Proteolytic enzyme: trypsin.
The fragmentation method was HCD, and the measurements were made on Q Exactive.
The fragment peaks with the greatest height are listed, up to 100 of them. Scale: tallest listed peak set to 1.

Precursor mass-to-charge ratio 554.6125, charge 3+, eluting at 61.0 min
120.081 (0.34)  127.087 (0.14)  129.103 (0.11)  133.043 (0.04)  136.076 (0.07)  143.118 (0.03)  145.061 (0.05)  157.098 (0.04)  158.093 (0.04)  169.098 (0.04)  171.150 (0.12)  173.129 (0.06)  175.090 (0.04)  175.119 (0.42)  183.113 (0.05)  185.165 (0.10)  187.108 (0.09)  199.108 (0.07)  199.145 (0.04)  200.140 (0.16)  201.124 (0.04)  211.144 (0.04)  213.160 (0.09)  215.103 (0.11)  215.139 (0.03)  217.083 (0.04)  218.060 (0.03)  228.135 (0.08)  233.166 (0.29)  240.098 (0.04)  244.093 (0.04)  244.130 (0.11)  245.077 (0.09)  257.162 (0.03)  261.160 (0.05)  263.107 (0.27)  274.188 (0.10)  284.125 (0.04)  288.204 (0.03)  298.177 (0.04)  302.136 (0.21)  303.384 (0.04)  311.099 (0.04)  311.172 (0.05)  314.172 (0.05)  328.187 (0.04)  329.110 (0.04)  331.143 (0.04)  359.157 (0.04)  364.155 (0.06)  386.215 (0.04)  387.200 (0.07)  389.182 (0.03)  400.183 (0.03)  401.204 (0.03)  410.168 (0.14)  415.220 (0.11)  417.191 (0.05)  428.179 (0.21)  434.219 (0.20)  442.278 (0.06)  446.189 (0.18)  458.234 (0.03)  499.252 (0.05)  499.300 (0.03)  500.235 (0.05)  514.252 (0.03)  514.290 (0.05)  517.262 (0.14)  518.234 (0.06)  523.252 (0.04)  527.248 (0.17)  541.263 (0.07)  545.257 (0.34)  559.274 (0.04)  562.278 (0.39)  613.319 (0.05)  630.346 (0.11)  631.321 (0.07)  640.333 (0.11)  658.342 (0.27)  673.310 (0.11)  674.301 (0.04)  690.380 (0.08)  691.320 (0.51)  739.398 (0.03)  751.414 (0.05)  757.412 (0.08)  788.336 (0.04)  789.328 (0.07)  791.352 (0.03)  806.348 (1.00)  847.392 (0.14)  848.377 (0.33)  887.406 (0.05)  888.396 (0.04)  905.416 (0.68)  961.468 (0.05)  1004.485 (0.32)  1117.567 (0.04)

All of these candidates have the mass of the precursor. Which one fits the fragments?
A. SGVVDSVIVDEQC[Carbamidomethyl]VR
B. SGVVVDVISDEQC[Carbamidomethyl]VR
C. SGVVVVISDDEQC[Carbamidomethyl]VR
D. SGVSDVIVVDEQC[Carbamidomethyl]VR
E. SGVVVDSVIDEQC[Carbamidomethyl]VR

Best fit: D

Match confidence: very high, 99%
Fragment ions: 175.119 -> y1+, 274.188 -> y2+, 434.219 -> y3+, 562.278 -> y4+, 691.320 -> y5+, 806.348 -> y6+, 905.416 -> y7+, 1004.485 -> y8+, 1117.567 -> y9+, 145.061 -> b2+, 244.130 -> b3+, 446.189 -> b5+, 545.257 -> b6+, 658.342 -> b7+, 757.412 -> b8+, 158.093 -> y1-NH3+, 257.162 -> y2-NH3+, 417.191 -> y3-NH3+, 673.310 -> y5-H2O+, 674.301 -> y5-NH3+, 788.336 -> y6-H2O+, 789.328 -> y6-NH3+, 887.406 -> y7-H2O+, 888.396 -> y7-NH3+, 428.179 -> b5-H2O+, 527.248 -> b6-H2O+, 640.333 -> b7-H2O+, 739.398 -> b8-H2O+, 517.262 -> a6+, 630.346 -> a7+, 129.103 -> internal-GV-CO, 157.098 -> internal-GV, 169.098 -> internal-VS-H2O, 171.150 -> internal-VV-CO, 185.165 -> internal-VI-CO, 187.108 -> internal-VS, 199.145 -> internal-VV, 213.160 -> internal-VI, 215.103 -> internal-DV, 217.083 -> internal-DE-CO, 245.077 -> internal-DE, 284.125 -> internal-VSD-H2O, 302.136 -> internal-VSD, 314.172 -> internal-VVD, 328.187 -> internal-DVI, 359.157 -> internal-GVSD, 401.204 -> internal-VSDV, 415.220 -> internal-SDVI, 133.043 -> imm C(cam)